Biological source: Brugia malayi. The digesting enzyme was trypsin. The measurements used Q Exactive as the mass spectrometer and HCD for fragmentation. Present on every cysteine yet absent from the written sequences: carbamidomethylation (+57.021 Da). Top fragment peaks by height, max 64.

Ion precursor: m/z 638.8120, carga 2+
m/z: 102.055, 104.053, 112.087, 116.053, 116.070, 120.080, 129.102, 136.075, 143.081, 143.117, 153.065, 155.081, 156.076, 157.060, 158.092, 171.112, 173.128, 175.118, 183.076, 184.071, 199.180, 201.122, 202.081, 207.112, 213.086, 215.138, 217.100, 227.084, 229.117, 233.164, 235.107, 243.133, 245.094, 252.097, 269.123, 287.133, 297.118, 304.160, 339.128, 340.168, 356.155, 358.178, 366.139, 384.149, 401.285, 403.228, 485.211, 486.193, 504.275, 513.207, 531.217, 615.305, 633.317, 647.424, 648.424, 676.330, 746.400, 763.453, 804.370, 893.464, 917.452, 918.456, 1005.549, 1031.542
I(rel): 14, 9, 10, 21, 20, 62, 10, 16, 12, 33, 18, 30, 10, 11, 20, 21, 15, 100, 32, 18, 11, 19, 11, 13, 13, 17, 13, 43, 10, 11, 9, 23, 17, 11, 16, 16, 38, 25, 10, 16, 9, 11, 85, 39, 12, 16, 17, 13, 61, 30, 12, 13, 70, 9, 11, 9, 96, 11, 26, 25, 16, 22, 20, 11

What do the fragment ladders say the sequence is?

A neutral mass of 1275.609 Da follows from the precursor at m/z 638.8120 with charge 2+.

Here is the y series, read from the C-terminus and starting from water plus a proton (19.018):
y1 175.118: +156.100 = R
y2 304.160: +129.042 = E
y3 403.228: +99.068 = V
y4 504.275: +101.047 = T
y5 633.317: +129.042 = E
y6 746.400: +113.083 = L/I
y7 893.464: +147.064 = F
What remains between the final y ion and the whole peptide (MH+)? 383.15 = residues left unassigned

Beginning at a proton (1.007), read the b ions from the N-terminus:
b 183.076: +182.069 = residues left unassigned
b 297.118: +114.042 = N
b 384.149: +87.031 = S
b 531.217: +147.068 = F

The steps fix [gap 182.069]NSFLETVER, where a mass stands for residues that they leave open. L stands for leucine or isoleucine, which have the same mass.

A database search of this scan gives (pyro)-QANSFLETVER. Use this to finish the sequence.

- (pyro)-QA: calculated 182.069, observed 182.069
Calculated mass 1275.610 Da; observed 1275.609 Da.

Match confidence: firm, 99%
Ions assigned:
102.06: immonium E
112.09: immonium R-NH3
120.08: immonium F
155.08: a2
158.09: y1-NH3
173.13: TV-CO internal
175.12: y1
183.08: b2
184.07: NS-H2O internal
201.12: TV internal
202.08: NS internal
207.11: SF-CO internal
215.14: LE-CO internal
229.12: VE internal
235.11: SF internal
243.13: LE internal
269.12: a3
287.13: y2-NH3
297.12: b3
304.16: y2
356.16: a4
366.14: b4-H2O
384.15: b4
403.23: y3
504.28: y4
513.21: b5-H2O
531.22: b5
615.31: y5-H2O
633.32: y5
746.40: y6
893.46: y7